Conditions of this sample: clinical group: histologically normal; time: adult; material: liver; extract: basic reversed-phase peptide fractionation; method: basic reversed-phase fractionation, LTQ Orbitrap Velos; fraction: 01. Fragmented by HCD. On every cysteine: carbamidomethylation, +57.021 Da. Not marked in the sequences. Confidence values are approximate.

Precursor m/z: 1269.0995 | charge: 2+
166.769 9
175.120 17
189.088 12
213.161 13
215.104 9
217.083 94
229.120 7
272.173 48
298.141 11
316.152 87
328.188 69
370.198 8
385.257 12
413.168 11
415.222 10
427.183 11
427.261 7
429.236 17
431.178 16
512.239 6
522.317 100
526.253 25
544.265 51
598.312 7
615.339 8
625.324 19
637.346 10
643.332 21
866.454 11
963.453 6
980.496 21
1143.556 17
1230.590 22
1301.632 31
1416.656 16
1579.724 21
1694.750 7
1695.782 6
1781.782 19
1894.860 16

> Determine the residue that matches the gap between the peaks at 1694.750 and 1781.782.
The residue mass of serine (S) is 87.032, which matches the gap of 87.032.

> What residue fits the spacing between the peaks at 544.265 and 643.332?
The observed gap, 99.067, agrees with the residue mass of valine (V), 99.068.

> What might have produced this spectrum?
SEVLDVLSDYDASYNTQDHLPR
Estimated probability: 99%

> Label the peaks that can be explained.
522.32: y4
217.08: b2
316.15: b3
328.19: int VLD
544.27: b5
272.17: y2
1301.63: y11
526.25: b5-H2O
1230.59: y10
643.33: b6
1579.72: y13
980.50: y8
1781.78: y15
625.32: b6-H2O
1143.56: y9
429.24: b4
175.12: y1
1416.66: y12
1894.86: y16
213.16: int VL
189.09: a2
385.26: y3
298.14: b3-H2O
866.45: y7
415.22: int DVLS
637.35: y5
215.10: int DV
615.34: a6
229.12: int EV
427.26: int VLDV
1694.75: y14

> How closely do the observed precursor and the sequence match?
The calculated m/z equals 1269.0932; accordingly, the error equals +5.0 ppm.

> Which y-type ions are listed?
y1, y2, y3, y4, y5, y7, y8, y9, y10, y11, y12, y13, y14, y15 and y16.